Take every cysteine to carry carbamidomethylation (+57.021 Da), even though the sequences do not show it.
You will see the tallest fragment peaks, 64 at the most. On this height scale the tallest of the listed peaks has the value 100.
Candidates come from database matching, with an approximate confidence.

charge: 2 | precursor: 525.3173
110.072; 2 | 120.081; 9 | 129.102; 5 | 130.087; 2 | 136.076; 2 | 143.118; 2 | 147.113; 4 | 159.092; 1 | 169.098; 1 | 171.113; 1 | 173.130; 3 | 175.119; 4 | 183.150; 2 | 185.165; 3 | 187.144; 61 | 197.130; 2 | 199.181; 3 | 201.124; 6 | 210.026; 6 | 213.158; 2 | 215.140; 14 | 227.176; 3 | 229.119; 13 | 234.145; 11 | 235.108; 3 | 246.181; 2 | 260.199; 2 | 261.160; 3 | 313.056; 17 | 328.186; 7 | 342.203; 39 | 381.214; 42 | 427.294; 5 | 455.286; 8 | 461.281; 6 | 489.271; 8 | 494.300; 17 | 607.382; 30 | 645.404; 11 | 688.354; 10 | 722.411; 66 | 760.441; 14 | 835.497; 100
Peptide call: TLLDLLFSK
Probability: 0.99
Alternative assignments: none
Mods: none | Monoisotopic mass: 1048.6168 Da | Mass error: +3.0 ppm | Intensity explained: 81% | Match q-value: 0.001 | Protein's organism: Toxoplasma gondii | Observed mass: 1048.620 Da
Matched peaks: 120.081 (imm(F)); 129.102 (y1-H2O); 130.087 (y1-NH3); 147.113 (y1); 187.144 (a2); 197.130 (b2-H2O); 199.181 (int. LL-CO); 201.124 (int. LD-CO); 215.140 (b2); 227.176 (int. LL); 229.119 (int. LD); 234.145 (y2); 235.108 (int. FS); 261.160 (int. LF); 342.203 (int. LLD); 381.214 (y3); 455.286 (int. LLDL); 489.271 (int. DLLF); 494.300 (y4); 607.382 (y5); 722.411 (y6); 835.497 (y7)

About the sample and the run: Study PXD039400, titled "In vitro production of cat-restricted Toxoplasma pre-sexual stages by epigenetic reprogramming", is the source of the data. Organisms in this study: Homo sapiens and Toxoplasma gondii RH. The study tests whether the transcription factors AP2XII-1 and AP2XI-2 repress merozoite genes in Toxoplasma tachyzoites. Human fibroblasts were infected with an RH strain in which both factors carry auxin-inducible degrons. The cells were treated with indole-3-acetic acid for 24, 32 or 48 h or mock-treated, and whole-proteome changes were measured in three biological replicates per condition. Sample details: strain: RH AP2XII-1 mAID / AP2XI-2 mAID; material: infected human foreskin fibroblast cells; genotype: AP2XII-1 and AP2XI-2 conditional double knockdown (auxin-inducible degron); treatment: indole-3-acetic acid (AP2 depletion); time: 48 h; medium: DMEM with 10% fetal bovine serum. Proteolysis was carried out with trypsin. The experiment used Q Exactive HF as its mass spectrometer.